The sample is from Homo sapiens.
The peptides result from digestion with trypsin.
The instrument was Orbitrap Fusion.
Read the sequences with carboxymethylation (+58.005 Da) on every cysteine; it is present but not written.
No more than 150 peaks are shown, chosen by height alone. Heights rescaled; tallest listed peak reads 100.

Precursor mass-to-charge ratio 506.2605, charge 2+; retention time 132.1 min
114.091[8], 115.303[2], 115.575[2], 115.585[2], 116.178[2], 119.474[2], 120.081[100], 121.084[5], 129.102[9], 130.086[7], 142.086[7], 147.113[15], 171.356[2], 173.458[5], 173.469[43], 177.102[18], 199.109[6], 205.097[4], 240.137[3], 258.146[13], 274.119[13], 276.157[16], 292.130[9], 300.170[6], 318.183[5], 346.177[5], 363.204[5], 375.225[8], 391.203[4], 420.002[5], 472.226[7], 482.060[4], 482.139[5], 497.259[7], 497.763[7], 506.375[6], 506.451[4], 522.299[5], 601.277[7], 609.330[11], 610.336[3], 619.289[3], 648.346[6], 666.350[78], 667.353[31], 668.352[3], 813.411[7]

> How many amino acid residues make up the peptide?
Its length is 9 residues.

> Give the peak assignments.
y1 +K = 147.113, y2 +E = 276.157, y3 +V = 375.225, y4 +F = 522.299, y5 +S = 609.330, y6 +G = 666.350, y7 +F = 813.411, b1 +[+27.9949]-I = 142.086, b2 +G = 199.109, b3 +F = 346.177, y1-H2O = 129.102, y1-NH3 = 130.086, y2-H2O = 258.146, y6-H2O = 648.346, b5-H2O = 472.226, b6-H2O = 619.289, a1 = 114.091, a3 = 318.183, parent-H2O 2+ = 497.259, int GF-CO = 177.102, int GF = 205.097, int FGS-H2O = 274.119, int FGS = 292.130, imm F = 120.081, imm F isotope = 121.084, parent-H2O 2+ isotope = 497.763, y5 isotope = 610.336, y6 isotope = 667.353, y6 2nd isotope = 668.352

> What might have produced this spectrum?
[+27.9949]-IGFGSFVEK, 0.90

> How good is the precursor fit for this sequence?
Compared with the calculated m/z (506.2609), the error amounts to -0.8 ppm.

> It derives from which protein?
Integrin beta-1 (ITGB1, P05556), residues 182 to 190; it is shared, with other genes numbering 1.